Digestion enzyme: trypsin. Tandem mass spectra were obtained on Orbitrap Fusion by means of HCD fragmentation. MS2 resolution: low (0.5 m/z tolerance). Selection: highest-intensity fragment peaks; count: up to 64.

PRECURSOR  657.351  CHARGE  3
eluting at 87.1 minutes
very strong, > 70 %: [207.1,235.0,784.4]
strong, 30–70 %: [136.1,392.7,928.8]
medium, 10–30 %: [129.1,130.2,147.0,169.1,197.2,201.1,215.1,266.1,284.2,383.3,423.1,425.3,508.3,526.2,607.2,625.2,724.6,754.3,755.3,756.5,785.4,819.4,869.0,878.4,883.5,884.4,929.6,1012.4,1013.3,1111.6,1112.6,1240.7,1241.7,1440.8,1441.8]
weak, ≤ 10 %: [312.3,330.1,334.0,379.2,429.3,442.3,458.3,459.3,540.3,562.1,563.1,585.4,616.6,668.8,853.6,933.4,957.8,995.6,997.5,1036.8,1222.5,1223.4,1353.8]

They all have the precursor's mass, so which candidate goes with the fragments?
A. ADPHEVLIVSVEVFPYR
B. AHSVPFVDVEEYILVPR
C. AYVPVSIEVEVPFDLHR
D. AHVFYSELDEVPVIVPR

Best fit: C
Ion types: b and y; matched: 2 for A, 3 for B, 15 for C and 1 for D.

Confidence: 99%
Fragment annotation:
imm. Y	136.1
a2	207.1
b2	235.0
y2	312.3
b3	334.0
y6 2+	392.7
y3	425.3
y7 2+	442.3
y4	540.3
y6	784.4
y6 13C	785.4
y14 2+	819.4
y7	883.5
y8-NH3	995.6
y8	1012.4
y8 13C	1013.3
y9	1111.6
y9 13C	1112.6
y10-H2O	1222.5
y10-H2O 13C	1223.4
y10	1240.7
y11	1353.8
y12	1440.8
y12 13C	1441.8